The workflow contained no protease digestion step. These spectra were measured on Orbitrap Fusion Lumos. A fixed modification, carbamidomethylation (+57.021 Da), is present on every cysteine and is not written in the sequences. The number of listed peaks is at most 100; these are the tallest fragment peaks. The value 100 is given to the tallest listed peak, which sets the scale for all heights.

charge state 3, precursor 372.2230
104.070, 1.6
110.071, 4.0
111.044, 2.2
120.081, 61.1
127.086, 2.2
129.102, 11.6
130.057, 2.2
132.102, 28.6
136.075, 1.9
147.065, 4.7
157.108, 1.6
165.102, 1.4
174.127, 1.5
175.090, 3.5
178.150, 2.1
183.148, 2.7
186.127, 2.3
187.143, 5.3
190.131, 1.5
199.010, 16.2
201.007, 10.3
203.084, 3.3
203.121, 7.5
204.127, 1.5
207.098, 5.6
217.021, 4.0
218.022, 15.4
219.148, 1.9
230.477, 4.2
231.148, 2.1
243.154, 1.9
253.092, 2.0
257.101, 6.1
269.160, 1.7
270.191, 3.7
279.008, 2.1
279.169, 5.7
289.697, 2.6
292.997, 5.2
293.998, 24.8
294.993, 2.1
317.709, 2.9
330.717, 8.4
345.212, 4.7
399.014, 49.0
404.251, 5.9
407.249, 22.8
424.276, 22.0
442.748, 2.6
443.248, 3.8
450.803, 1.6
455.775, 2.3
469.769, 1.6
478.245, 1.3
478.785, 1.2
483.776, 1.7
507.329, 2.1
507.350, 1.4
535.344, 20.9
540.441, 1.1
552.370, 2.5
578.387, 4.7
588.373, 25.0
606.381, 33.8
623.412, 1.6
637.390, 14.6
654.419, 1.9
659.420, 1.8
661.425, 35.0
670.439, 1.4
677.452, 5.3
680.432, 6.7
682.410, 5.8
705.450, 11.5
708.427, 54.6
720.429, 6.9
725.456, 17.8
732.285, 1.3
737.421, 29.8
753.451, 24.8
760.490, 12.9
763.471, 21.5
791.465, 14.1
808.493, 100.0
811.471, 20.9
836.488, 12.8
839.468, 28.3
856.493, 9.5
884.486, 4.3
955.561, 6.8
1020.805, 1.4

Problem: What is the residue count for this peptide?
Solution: 9 residues in total.

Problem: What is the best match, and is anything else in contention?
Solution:
- RLHKAMVFL 0.99

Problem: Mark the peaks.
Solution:
imm(H) 110.071
imm(F) 120.081
b2-NH3^2 127.086
y1 132.102
b3^2 204.127
b2 270.191
y2 279.169
b3 407.249
a4 507.350
b4 535.344
a5 578.387
b5-H2O 588.373
b5 606.381
b6 737.421
a7 808.493
b7 836.488

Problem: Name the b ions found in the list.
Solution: b2, b3, b4, b5, b6 and b7.

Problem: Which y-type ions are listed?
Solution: y1 and y2.